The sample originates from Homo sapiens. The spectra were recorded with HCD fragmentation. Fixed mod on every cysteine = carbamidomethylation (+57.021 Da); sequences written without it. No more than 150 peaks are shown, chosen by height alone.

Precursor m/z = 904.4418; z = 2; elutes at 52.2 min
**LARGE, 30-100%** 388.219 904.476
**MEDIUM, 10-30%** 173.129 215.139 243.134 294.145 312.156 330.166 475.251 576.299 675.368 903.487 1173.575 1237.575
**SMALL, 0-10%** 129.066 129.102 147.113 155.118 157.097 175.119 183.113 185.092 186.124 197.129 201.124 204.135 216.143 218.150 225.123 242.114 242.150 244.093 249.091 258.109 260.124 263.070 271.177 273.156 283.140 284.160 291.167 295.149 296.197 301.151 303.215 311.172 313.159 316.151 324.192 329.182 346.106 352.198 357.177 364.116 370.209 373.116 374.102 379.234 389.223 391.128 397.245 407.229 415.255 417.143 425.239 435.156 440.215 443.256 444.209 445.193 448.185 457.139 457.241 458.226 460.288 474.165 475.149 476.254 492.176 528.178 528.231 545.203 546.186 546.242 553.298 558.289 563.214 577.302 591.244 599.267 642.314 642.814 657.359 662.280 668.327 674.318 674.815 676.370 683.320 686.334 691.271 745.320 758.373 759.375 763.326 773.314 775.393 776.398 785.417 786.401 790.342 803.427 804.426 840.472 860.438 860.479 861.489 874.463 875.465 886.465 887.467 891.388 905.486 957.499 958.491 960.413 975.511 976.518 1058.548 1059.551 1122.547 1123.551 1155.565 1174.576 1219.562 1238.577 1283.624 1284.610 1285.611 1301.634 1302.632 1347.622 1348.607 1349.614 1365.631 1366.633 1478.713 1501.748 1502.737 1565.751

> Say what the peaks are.
y1-H2O at 129.102 | y1 at 147.113 | int(SP-CO) at 157.097 | int(IS-CO) at 173.129 | int(IS-H2O) at 183.113 | int(SP) at 185.092 | y2-H2O at 186.124 | int(IS) at 201.124 | y2 at 204.135 | a2 at 215.139 | a2 13C at 216.143 | b2-H2O at 225.123 | int(PSG) at 242.114 | int(IQ) at 242.150 | b2 at 243.134 | int(QD) at 244.093 | int(M[+15.9949]T) at 249.091 | int(DM[+15.9949]) at 263.070 | y3-H2O at 273.156 | int(TAQ-H2O) at 283.140 | y3 at 291.167 | int(TAQ) at 301.151 | int(SIQ-H2O) at 311.172 | b3-H2O at 312.156 | b3-H2O 13C at 313.159 | int(SIQ) at 329.182 | b3 at 330.166 | int(DM[+15.9949]T-H2O) at 346.106 | int(IQD) at 357.177 | int(DM[+15.9949]T) at 364.116 | y4-H2O at 370.209 | y4 at 388.219 | y4 13C at 389.223 | int(QDM[+15.9949]) at 391.128 | b4-H2O at 425.239 | int(DM[+15.9949]TA) at 435.156 | int(SIQD) at 444.209 | int(M[+15.9949]TAQ) at 448.185 | y5-H2O at 457.241 | y5-NH3 at 458.226 | y5 at 475.251 | y5 13C at 476.254 | int(QDM[+15.9949]T) at 492.176 | b5-H2O at 553.298 | y6-H2O at 558.289 | y6 at 576.299 | y6 13C at 577.302 | y7-H2O at 657.359 | b6-H2O at 668.327 | y13-H2O^2 at 674.318 | y13-H2O^2 13C at 674.815 | y7 at 675.368 | y7 13C at 676.370 | y13^2 at 683.320 | b6 at 686.334 | y8-H2O at 785.417 | y8-NH3 at 786.401 | y8 at 803.427 | y8 13C at 804.426 | y9 at 874.463 | y9 13C at 875.465 | y10-H2O at 957.499 | y10-NH3 at 958.491 | y10 at 975.511 | y10 13C at 976.518 | y11-CH4SO at 1058.548 | y11-CH4SO 13C at 1059.551 | y11 at 1122.547 | y11 13C at 1123.551 | y12-CH4SO at 1173.575 | y12-CH4SO 13C at 1174.576 | y12-H2O at 1219.562 | y12 at 1237.575 | y12 13C at 1238.577 | y13-CH4SO at 1301.634 | y13-CH4SO 13C at 1302.632 | y13-H2O at 1347.622 | y13-NH3 at 1348.607 | y13-NH3 13C at 1349.614 | y13 at 1365.631 | y13 13C at 1366.633 | y14 at 1478.713 | y15-CH4SO at 1501.748 | y15 at 1565.751

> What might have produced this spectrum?
1) EISIQDM[+15.9949]TAQVTSPSGK: firm, 99%